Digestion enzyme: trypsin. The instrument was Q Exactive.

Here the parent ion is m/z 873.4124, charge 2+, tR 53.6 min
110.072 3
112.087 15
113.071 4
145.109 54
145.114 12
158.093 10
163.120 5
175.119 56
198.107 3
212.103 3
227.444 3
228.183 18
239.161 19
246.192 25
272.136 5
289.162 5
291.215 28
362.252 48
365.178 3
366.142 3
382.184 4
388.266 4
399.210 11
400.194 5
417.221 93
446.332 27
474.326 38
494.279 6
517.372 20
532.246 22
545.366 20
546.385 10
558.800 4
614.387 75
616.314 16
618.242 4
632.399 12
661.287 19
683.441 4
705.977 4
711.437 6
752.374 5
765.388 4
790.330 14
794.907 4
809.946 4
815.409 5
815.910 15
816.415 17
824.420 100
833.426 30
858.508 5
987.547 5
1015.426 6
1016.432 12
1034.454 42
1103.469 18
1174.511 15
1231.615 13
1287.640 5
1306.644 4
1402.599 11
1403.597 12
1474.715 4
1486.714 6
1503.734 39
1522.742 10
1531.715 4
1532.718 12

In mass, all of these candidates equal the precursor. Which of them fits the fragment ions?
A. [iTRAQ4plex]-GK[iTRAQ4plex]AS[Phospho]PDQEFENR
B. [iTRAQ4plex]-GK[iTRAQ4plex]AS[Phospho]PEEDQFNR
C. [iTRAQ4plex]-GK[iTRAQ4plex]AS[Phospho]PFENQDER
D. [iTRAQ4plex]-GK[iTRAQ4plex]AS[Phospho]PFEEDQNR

Answer D: [iTRAQ4plex]-GK[iTRAQ4plex]AS[Phospho]PFEEDQNR.

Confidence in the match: 0.99
Fragment assignments:
| m/z | ion |
|---|---|
| 112.09 | Imm-R-NH3 |
| 145.11 | whole tag |
| 158.09 | y1-NH3 |
| 175.12 | y1 |
| 272.14 | y2-NH3 |
| 289.16 | y2 |
| 399.21 | y3-H2O |
| 400.19 | y3-NH3 |
| 417.22 | y3 |
| 446.33 | a2 |
| 474.33 | b2 |
| 494.28 | b7-H3PO4(2+) |
| 517.37 | a3 |
| 532.25 | y4 |
| 545.37 | b3 |
| 558.80 | b8-H3PO4(2+) |
| 614.39 | b4-H3PO4 |
| 616.31 | b9-H3PO4(2+) |
| 618.24 | PFEED internal |
| 661.29 | y5 |
| 711.44 | b5-H3PO4 |
| 790.33 | y6 |
| 824.42 | p-H3PO4(2+) |
| 858.51 | b6-H3PO4 |
| 987.55 | b7-H3PO4 |
| 1016.43 | y8-H2O |
| 1034.45 | y8 |
| 1103.47 | y9-H3PO4 |
| 1174.51 | y10-H3PO4 |
| 1231.62 | b9-H3PO4 |